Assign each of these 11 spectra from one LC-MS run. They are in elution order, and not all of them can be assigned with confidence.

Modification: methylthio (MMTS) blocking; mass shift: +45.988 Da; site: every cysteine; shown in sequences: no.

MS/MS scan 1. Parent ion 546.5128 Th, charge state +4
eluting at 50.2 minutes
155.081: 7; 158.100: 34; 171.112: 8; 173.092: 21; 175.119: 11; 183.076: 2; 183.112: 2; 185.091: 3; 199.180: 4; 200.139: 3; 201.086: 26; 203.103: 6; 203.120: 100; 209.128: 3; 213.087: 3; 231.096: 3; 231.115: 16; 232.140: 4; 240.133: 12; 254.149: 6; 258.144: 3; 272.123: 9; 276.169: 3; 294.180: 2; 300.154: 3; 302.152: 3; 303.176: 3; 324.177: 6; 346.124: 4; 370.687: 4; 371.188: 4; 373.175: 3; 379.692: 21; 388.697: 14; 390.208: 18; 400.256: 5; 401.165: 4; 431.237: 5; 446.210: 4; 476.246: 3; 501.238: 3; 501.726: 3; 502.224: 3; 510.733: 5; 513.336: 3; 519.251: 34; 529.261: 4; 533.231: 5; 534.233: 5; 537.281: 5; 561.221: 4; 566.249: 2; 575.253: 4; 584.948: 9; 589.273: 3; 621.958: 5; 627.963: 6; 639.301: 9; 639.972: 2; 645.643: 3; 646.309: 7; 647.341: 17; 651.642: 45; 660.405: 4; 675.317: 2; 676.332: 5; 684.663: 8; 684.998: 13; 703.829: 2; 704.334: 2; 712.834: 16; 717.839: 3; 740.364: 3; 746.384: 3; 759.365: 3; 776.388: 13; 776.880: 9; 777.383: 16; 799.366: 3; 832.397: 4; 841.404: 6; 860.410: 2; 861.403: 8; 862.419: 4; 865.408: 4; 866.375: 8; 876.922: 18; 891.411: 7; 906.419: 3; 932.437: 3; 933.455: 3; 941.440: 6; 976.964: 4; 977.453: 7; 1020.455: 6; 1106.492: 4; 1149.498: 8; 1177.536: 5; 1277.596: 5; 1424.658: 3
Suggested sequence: not identified

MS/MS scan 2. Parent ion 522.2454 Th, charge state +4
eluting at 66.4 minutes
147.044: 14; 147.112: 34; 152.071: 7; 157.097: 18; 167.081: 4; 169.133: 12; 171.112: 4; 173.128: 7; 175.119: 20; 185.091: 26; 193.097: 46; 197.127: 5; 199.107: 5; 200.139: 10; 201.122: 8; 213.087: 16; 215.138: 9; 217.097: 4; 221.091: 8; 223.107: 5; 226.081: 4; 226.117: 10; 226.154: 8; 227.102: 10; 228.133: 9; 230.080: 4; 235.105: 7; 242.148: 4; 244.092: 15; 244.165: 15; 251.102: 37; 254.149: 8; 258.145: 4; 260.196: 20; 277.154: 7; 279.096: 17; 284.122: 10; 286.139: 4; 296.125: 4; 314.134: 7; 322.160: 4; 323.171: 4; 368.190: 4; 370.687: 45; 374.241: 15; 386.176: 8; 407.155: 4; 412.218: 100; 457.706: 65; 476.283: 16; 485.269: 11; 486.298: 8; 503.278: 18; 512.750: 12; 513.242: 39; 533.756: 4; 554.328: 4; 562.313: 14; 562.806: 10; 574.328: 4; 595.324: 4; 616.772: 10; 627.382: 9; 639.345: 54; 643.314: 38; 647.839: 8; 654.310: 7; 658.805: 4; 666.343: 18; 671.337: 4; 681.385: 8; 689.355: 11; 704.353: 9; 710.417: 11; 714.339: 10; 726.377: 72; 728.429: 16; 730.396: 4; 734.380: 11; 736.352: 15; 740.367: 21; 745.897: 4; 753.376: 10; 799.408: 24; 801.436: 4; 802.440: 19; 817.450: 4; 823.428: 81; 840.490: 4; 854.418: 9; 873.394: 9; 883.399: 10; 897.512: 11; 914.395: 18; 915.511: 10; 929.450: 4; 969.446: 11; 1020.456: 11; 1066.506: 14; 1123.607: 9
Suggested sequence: FN[Deamidated]NHQQLHPDTSYENIK (tentative, 45%); FNN[Deamidated]HQQLHPDTSYENIK (speculative, 35%); FNNHQ[Deamidated]QLHPDTSYENIK (speculative, 10%); FNNHQQ[Deamidated]LHPDTSYENIK (speculative, 10%)
Annotated peaks (first sequence): 147.112: y(1), 235.105: a(2), 260.196: y(2), 368.190: y(6)-H2O^2, 374.241: y(3), 485.269: y(4)-H2O, 503.278: y(4), 533.756: y(9)^2, 616.772: b(10)^2, 666.343: y(5), 714.339: y(12)-NH3^2, 736.352: y(6)-NH3, 753.376: y(6), 854.418: y(7), 883.399: b(7), 969.446: y(8), 1020.456: b(8), 1066.506: y(9)

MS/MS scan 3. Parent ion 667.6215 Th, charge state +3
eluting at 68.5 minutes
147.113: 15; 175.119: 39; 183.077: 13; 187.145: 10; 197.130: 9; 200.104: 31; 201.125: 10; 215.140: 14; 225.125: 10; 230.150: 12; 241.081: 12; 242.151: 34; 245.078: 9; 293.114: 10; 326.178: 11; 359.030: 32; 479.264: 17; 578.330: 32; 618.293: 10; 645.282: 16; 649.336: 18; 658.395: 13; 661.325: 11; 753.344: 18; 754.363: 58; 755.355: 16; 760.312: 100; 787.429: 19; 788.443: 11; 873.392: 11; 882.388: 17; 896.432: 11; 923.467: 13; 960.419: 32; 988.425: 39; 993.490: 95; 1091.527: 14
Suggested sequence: REETEDLDEEEENSFK isolated at M+2 (good, 90%)
Annotated peaks: 147.113: y(1), 645.282: b(5), 753.344: y(6), 760.312: b(6), 873.392: b(7), 882.388: y(7), 988.425: b(8)

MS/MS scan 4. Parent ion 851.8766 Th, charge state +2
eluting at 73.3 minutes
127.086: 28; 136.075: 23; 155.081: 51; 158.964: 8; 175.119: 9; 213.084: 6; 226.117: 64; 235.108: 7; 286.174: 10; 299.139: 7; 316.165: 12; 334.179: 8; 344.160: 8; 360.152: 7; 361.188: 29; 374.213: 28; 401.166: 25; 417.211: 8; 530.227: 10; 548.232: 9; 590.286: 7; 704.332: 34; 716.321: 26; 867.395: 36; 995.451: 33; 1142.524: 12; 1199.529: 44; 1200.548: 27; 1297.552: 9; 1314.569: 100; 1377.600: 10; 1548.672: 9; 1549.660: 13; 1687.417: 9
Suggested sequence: no confident match

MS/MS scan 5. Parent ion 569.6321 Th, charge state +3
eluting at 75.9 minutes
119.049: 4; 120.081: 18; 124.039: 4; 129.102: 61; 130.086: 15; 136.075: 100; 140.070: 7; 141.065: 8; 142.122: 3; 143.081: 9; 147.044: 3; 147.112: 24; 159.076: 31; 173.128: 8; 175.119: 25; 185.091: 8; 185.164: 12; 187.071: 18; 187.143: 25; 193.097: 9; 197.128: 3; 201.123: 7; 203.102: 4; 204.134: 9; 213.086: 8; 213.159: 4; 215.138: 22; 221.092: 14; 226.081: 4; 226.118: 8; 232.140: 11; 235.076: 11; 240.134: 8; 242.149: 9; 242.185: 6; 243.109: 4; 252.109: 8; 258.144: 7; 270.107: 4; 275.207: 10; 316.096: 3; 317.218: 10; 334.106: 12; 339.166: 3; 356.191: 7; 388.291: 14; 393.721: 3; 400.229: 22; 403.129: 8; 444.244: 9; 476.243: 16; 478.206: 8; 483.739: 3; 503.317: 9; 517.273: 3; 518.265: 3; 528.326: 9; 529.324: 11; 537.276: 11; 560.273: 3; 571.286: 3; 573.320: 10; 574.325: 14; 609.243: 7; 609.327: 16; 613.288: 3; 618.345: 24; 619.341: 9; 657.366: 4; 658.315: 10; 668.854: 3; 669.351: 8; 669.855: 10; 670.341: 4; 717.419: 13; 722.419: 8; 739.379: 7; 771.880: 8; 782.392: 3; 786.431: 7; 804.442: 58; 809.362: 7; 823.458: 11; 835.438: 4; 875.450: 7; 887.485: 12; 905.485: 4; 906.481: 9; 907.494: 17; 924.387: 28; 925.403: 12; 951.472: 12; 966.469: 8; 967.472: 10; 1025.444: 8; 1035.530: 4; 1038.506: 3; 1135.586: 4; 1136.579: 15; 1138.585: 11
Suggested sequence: AAQKGDSPQTLYELGK isolated at M+1 (firm, 99%)
Annotated peaks: 129.102: y(1)-H2O, 130.086: y(1)-NH3, 136.075: immonium Y, 143.081: b(2), 147.112: y(1), 204.134: y(2), 317.218: y(3), 483.739: b(10)-H2O^2, 571.286: b(6), 609.327: y(5), 658.315: b(7), 722.419: y(6), 771.880: b(15)-NH3^2, 782.392: y(14)^2, 823.458: y(7), 966.469: b(10)-H2O, 967.472: b(10)-H2O M+1, 1135.586: y(10)

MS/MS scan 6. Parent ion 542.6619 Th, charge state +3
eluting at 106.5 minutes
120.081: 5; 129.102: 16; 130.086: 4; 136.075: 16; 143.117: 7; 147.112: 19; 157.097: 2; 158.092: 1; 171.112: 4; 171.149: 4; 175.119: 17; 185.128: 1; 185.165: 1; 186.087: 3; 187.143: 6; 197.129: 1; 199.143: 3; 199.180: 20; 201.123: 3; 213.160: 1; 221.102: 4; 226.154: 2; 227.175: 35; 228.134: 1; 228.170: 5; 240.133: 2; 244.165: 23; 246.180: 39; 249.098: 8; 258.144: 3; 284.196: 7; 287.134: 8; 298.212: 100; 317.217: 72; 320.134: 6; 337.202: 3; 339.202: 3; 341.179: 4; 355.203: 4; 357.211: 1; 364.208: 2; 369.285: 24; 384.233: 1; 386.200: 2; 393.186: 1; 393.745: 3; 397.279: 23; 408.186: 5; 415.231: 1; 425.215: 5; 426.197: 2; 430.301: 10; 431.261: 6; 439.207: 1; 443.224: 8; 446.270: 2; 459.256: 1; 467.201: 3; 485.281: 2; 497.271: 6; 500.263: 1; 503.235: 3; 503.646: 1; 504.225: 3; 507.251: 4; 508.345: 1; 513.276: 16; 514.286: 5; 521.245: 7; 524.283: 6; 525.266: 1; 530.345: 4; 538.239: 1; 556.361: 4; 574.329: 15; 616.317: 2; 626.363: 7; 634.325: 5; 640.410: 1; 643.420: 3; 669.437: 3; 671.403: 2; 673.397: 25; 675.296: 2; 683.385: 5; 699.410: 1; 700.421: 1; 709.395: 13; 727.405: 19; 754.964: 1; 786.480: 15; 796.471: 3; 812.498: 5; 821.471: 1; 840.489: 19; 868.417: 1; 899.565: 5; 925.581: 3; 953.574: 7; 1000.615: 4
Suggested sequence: KPEGSIPEKLINAVK isolated at M+3 (fair, 80%); another sequence or form (speculative, 20%)
Annotated peaks: 129.102: y(1)-H2O, 130.086: y(1)-NH3, 147.112: y(1), 226.154: b(2), 228.170: y(2)-H2O, 240.133: internal GSI-H2O, 246.180: y(2), 258.144: internal GSI, 317.217: y(3), 355.203: b(3), 431.261: y(4), 626.363: y(12)-NH3^2, 640.410: y(6)-NH3, 699.410: y(13)^2, 709.395: b(7)

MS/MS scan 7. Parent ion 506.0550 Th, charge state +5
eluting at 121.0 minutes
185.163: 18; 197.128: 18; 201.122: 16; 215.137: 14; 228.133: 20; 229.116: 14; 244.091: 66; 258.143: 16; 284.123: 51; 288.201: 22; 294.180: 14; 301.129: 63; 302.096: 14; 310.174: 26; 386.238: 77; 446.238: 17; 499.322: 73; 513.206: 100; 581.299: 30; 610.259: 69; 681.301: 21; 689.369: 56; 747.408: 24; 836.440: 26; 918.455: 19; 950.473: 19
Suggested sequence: YHPDPADPAKELELNFSRPW[Oxidation]K (tentative, 40%); another sequence or form (tentative, 60%)
Annotated peaks: 228.133: internal LN, 258.143: internal KE, 284.123: internal DPA, 301.129: b(2), 446.238: y(3), 513.206: b(4), 610.259: b(5), 681.301: b(6), 689.369: y(5), 836.440: y(6), 950.473: y(7)

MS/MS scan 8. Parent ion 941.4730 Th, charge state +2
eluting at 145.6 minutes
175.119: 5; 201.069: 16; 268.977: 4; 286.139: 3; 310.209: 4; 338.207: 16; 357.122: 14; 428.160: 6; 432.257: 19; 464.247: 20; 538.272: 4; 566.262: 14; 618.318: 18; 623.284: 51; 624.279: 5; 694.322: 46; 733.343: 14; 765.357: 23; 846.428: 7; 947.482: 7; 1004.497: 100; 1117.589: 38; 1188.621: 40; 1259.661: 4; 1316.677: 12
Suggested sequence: no confident match

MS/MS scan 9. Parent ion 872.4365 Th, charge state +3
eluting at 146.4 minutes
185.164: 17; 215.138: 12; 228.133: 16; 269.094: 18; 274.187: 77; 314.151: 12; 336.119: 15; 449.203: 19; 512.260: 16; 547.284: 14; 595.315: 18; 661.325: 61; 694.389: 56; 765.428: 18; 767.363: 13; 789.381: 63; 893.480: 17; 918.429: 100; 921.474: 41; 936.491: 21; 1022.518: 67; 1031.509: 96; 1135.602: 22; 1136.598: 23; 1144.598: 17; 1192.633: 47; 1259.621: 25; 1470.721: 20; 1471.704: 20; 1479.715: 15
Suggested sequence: TTAAHLVAQELGYDILEQNASDVR isolated at M+1 (good, 85%); another sequence or form (speculative, 15%)
Annotated peaks: 274.187: y(2), 336.119: internal GYD, 449.203: internal LGYD, 547.284: y(5), 595.315: b(6), 661.325: y(6), 694.389: b(7), 765.428: b(8), 789.381: y(7), 893.480: b(9), 918.429: y(8), 1022.518: b(10), 1031.509: y(9), 1135.602: b(11), 1136.598: b(11) M+1, 1144.598: y(10), 1192.633: b(12), 1259.621: y(11), 1470.721: b(14), 1479.715: y(13)

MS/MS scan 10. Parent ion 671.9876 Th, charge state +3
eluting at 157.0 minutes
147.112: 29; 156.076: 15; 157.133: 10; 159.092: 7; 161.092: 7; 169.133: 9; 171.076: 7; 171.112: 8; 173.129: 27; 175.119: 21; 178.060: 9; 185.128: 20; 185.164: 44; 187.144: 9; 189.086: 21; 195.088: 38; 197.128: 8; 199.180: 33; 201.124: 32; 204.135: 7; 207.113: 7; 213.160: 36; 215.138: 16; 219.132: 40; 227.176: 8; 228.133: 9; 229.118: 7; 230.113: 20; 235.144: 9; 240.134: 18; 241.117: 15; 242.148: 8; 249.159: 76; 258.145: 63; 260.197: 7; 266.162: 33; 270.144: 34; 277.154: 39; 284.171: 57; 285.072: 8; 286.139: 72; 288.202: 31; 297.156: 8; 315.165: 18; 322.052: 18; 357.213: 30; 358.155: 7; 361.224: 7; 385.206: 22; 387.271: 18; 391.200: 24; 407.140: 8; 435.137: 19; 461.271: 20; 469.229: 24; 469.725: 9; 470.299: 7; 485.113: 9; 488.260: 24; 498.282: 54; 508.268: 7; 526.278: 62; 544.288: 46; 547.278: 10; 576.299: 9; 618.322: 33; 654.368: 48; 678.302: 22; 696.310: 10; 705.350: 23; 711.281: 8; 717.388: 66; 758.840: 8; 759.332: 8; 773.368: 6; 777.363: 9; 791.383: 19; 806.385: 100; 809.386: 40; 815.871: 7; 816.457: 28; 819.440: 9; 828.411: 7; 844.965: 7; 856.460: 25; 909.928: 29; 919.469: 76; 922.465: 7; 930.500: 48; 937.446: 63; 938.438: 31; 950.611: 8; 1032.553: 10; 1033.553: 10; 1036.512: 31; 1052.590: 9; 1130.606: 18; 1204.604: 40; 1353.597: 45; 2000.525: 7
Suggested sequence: N[Deamidated]GLVLYCGDIITEDGKEK (good, 95%)
Annotated peaks: 147.112: y(1), 258.145: a(3), 286.139: b(3), 297.156: internal GKE-H2O, 315.165: internal GKE, 322.052: internal CGD, 357.213: a(4), 385.206: b(4), 435.137: internal CGDI, 461.271: y(4), 485.113: internal YCGD, 508.268: y(9)-NH3^2, 576.299: y(5), 758.840: y(13)^2, 806.385: y(7), 919.469: y(8), 1032.553: y(9), 1033.553: y(9) M+1, 1204.604: y(11), 1353.597: y(12)

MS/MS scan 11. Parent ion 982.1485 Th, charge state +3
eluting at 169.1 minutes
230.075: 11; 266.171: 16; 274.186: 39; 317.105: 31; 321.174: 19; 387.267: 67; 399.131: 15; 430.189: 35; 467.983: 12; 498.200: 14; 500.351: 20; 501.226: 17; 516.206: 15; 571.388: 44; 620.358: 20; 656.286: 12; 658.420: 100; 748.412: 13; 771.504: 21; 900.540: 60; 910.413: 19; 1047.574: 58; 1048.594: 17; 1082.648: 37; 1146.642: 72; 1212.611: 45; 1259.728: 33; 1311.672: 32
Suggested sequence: SDNLATASSVDTYDNEIVM[Oxidation]ELSAIIVR isolated at M+2 (good, 95%)
Annotated peaks: 230.075: internal DN, 274.186: y(2), 317.105: b(3), 387.267: y(3), 430.189: b(4), 500.351: y(4), 501.226: b(5), 571.388: y(5), 656.286: b(7)-NH3, 658.420: y(6), 771.504: y(7), 900.540: y(8), 1047.574: y(9), 1082.648: y(10)-CH4SO, 1146.642: y(10), 1259.728: y(11)

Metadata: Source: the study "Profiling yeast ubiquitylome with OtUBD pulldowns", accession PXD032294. The sample was prepared from Saccharomyces cerevisiae. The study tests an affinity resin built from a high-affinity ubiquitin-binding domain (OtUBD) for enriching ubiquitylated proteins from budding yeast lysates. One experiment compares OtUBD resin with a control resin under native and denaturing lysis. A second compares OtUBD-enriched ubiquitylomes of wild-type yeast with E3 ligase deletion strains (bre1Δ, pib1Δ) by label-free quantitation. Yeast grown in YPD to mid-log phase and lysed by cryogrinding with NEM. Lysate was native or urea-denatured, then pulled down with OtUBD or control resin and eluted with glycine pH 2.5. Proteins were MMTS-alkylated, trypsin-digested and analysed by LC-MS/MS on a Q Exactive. Conditions of this sample: material: whole cell lysate, affinity pulldown eluate; medium: YPD; time: mid-exponential phase. Proteins were cut into peptides with trypsin. Data acquired on Q Exactive.